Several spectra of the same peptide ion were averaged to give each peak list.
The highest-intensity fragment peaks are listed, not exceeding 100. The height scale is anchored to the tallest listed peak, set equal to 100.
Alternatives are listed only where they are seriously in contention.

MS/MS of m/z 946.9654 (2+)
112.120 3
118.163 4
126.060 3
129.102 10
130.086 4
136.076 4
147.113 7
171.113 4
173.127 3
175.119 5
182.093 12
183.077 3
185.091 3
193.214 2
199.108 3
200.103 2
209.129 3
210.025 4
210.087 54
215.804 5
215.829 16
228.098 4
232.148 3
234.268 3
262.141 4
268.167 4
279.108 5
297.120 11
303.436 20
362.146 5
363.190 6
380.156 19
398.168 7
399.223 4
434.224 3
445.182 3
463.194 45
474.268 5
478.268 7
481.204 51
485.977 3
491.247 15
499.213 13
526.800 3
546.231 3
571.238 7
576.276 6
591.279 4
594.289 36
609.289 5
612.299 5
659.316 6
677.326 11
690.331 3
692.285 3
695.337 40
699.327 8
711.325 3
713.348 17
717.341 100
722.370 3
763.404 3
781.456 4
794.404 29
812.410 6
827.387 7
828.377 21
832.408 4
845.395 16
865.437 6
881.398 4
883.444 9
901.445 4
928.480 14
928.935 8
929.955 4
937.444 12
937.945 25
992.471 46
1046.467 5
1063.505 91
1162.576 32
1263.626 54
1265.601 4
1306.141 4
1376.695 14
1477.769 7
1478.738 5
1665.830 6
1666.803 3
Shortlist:
#1 [Acetyl]-GQSTTLTVAFQPEGATDK [0.99]
Share of listed intensity explained: 54% | Cleavages seen: 14 of 17 | Residues whose order the peaks leave open: G1-Q2, S3-T4, P12-E13
Matched peaks: 147.113 (y1); 262.141 (y2); 363.190 (y3); 434.224 (y4); 491.247 (y5); 717.341 (y7); 845.395 (y8); 992.471 (y9); 1063.505 (y10); 1162.576 (y11); 1263.626 (y12); 1376.695 (y13); 1477.769 (y14); 1665.830 (y16); 228.098 (b2); 129.102 (y1-H2O); 130.086 (y1-NH3); 699.327 (y7-H2O); 827.387 (y8-H2O); 828.377 (y8-NH3); 1046.467 (y10-NH3); 210.087 (b2-H2O); 297.120 (b3-H2O); 398.168 (b4-H2O); 499.213 (b5-H2O); 612.299 (b6-H2O); 713.348 (b7-H2O); 812.410 (b8-H2O); 883.444 (b9-H2O); 200.103 (a2); 171.113 (internal-VA); 571.238 (internal-PEGATD)

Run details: Organism(s): Escherichia coli. MS/MS fragmentation: HCD.